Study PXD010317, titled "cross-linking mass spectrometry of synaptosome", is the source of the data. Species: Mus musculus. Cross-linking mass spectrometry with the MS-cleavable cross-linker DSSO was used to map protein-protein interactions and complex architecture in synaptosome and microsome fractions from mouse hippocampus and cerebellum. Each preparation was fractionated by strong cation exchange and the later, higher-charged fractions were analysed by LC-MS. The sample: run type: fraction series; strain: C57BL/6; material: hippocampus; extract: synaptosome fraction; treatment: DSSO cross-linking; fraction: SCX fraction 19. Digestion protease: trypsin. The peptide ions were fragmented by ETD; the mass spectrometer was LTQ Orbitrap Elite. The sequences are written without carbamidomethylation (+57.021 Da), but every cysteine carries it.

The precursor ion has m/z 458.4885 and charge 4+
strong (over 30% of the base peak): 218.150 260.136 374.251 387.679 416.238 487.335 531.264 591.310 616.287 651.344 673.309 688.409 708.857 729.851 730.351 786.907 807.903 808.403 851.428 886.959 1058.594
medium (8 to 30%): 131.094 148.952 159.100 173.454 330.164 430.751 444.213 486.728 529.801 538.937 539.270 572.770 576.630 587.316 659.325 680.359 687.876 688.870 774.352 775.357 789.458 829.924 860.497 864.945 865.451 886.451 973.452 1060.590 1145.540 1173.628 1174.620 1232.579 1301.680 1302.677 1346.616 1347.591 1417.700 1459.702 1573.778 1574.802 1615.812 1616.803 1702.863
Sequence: SLRINSTATPDQDREK
Assignment confidence: secure
Also possible: none in contention
Mods: none; Molecular formula: C74H127N25O29; Calculated monoisotopic mass: 1829.9232 Da; Precursor neutral mass: 1829.925 Da
Identified fragments: z1 at 131.094, z2 at 260.136, z3 at 416.238, z4 at 531.264, z5 at 659.325, z5++ at 330.164, z6 at 774.352, z6++ at 387.679, z8++ at 486.728, z10++ at 572.770, z11++ at 616.287, z12++ at 673.309, z13++ at 729.851, z14++ at 807.903, z14+++ at 538.937, z15+++ at 576.630, c2 at 218.150, c3 at 374.251, c4 at 487.335, c6 at 688.409, c7 at 789.458, c8 at 860.497, c8++ at 430.751, c10 at 1058.594, c10++ at 529.801, c11 at 1173.628, c11++ at 587.316, c12 at 1301.680, c12++ at 651.344, c13++ at 708.857, c14++ at 786.907, c15++ at 851.428, z6+H at 775.357, z8+H at 973.452, z10+H at 1145.540, z11+H at 1232.579, z12+H at 1346.616, z13+H at 1459.702, z14+H at 1615.812, z14+++ isotope at 539.270, z13++ isotope at 730.351, z14++ isotope at 808.403, c12 isotope at 1302.677, z14+H isotope at 1616.803